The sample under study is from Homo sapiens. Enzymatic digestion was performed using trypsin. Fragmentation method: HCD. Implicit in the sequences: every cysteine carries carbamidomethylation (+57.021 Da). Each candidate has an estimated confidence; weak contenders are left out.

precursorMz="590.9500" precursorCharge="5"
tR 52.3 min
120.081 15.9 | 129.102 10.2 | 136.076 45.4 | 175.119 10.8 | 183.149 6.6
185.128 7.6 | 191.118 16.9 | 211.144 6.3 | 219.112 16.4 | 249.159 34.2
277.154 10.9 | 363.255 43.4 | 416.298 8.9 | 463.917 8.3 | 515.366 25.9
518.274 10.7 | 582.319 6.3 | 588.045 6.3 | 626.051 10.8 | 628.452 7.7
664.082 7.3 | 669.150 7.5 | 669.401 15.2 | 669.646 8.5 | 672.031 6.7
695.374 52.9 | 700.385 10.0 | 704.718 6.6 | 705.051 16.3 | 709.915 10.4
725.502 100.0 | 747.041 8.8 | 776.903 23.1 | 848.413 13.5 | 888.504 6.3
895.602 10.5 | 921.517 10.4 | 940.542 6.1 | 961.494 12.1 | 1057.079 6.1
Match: IYADKAADIIDGLRKNPSIAVPIVLKR at M+1, about even / IYADKAADIIDGLRKN[+0.9840]PSIAVPIVLKR, less likely
Deamidation and a 13C precursor both add about 1 Da.
From protein: Paired amphipathic helix protein Sin3a (SIN3A, Q96ST3); Location: 672-698; Neutral mass: 2949.714 Da (M+1 peak)
Ions assigned, assuming the first: 136.076 imm(Y), 175.119 y1, 183.149 internal-PI-28, 185.128 internal-IA, 211.144 internal-PI, 249.159 a2, 277.154 b2, 363.255 y6(2+), 416.298 y3, 515.366 y4, 626.051 y17(3+), 628.452 y5, 725.502 y6, 848.413 b8, 895.602 y8, 961.494 b9